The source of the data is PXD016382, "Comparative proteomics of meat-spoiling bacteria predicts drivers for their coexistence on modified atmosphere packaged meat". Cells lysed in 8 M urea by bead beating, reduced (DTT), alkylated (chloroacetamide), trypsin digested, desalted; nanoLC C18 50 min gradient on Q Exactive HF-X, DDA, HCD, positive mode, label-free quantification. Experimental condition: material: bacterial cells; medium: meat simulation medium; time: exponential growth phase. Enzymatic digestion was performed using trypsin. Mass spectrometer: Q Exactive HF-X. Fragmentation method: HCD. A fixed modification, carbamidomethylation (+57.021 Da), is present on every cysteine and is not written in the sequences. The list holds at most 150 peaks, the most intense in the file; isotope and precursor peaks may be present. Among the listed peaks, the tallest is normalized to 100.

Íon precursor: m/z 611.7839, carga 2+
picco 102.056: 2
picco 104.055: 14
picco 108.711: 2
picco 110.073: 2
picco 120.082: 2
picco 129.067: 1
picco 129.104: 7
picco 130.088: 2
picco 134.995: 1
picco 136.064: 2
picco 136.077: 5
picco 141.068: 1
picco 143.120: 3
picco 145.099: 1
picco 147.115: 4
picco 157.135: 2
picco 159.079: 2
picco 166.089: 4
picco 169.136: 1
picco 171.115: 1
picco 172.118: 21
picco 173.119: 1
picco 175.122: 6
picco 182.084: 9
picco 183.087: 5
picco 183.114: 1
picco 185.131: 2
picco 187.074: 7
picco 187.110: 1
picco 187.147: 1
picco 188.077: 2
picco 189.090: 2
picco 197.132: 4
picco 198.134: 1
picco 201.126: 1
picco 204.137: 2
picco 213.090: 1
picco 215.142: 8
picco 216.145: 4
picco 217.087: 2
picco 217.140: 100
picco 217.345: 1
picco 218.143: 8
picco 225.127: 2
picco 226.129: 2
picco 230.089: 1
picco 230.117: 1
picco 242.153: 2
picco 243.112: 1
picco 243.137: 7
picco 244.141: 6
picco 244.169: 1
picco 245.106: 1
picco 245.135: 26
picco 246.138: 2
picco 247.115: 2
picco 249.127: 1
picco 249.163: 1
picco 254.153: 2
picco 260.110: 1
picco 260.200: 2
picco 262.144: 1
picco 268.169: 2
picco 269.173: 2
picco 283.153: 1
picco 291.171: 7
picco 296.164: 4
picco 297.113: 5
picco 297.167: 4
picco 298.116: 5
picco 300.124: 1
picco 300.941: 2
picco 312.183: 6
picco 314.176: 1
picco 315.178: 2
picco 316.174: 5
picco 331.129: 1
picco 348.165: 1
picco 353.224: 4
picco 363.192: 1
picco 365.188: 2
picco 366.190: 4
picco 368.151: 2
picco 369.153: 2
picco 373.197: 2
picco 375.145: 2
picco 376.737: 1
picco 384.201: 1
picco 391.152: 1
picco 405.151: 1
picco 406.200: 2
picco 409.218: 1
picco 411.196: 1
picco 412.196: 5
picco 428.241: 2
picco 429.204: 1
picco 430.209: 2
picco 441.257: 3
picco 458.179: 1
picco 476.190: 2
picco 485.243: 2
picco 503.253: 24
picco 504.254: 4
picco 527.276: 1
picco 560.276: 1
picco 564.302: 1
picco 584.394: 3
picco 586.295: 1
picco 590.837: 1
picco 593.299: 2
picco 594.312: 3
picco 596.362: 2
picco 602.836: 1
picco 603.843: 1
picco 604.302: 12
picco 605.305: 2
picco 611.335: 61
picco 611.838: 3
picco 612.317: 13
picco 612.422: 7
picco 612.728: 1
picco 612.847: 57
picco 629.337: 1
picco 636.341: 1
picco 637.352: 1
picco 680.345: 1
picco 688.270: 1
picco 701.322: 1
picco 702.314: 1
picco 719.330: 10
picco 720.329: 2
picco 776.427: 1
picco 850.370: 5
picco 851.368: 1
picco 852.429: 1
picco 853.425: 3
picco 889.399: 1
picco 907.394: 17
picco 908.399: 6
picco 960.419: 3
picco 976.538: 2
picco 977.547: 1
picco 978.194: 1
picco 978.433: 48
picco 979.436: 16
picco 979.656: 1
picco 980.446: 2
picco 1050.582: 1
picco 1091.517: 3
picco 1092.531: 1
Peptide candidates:
1) MIAGMDTPDSGK	0.99
Calculated monoisotopic mass: 1221.5370 Da; Error: +13.3 ppm; Matched intensity: 48%; Backbone bonds with an ion: 11 of 11; Organism: Brochothrix thermosphacta; Precursor neutral mass: 1221.553 Da
Peak annotations:
104.055	M immonium
129.067	int(AG)
129.104	y1-18
130.088	y1-17
147.115	y1
157.135	int(IA-28)
185.131	int(IA)
187.110	y2-17
189.090	int(DT-28)
204.137	y2
213.090	int(PD)
217.087	int(DT)
217.140	a2
218.143	a2 M+1
242.153	int(IAG)
245.135	b2
246.138	b2 M+1
260.110	int(AGM)
291.171	y3
300.124	int(PDS)
316.174	b3
373.197	b4
405.151	int(GMDT)
406.200	y4
485.243	y5-18
503.253	y5
504.254	y5 M+1
586.295	y6-18
604.302	y6
605.305	y6 M+1
701.322	y7-18
719.330	y7
720.329	y7 M+1
850.370	y8
851.368	y8 M+1
907.394	y9
908.399	y9 M+1
960.419	y10-18
978.433	y10
979.436	y10 M+1
980.446	y10 M+2
1091.517	y11